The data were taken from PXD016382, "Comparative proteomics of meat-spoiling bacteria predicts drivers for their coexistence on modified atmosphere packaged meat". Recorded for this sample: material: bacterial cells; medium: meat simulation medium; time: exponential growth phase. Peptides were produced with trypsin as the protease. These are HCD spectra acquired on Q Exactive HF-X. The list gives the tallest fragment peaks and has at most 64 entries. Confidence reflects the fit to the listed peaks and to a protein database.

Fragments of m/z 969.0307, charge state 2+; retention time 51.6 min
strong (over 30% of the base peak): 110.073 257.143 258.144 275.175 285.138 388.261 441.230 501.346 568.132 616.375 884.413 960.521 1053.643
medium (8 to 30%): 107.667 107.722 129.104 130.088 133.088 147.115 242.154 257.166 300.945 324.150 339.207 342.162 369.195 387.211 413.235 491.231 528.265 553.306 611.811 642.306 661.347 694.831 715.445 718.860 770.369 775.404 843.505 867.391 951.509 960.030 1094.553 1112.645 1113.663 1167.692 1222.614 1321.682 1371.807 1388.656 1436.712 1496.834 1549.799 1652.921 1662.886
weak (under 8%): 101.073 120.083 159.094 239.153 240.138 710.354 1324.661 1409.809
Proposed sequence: HFGVSNQNPLQVDLLQK (prob. 0.99)
Molecular formula: C86H137N25O26
Error: +15.6 ppm
Backbone bonds with an ion: 14 of 16
Precursor neutral mass: 1936.047 Da
Annotation: y1 +K (147.115) | y2 +Q (275.175) | y3 +L (388.261) | y4 +L (501.346) | y5 +D (616.375) | y6 +V (715.445) | y7 +Q (843.505) | y9 +PL (1053.643) | y10 +N (1167.692) | y13 +SNQ (1496.834) | y15 +GV (1652.921) | b2 +HF (285.138) | b3 +G (342.162) | b4 +V (441.230) | b5 +S (528.265) | b6 +N (642.306) | b7 +Q (770.369) | b8 +N (884.413) | b10 +PL (1094.553) | b11 +Q (1222.614) | b11²⁺ (611.811) | b12 +V (1321.682) | b12²⁺ (661.347) | b13 +D (1436.712) | b13²⁺ (718.860) | b14 +L (1549.799) | b14²⁺ (775.404) | b15 +L (1662.886) | y1-H2O (129.104) | y1-NH3 (130.088) | y2-H2O (257.166) | b3-H2O (324.150) | b8-NH3 (867.391) | a2 (257.143) | a4 (413.235) | prec-H2O²⁺ (960.030) | prec-NH3²⁺ (960.521) | LQ internal (242.154) | PLQ internal (339.207) | PLQVD internal (553.306) | Q immonium (101.073) | H immonium (110.073) | F immonium (120.083)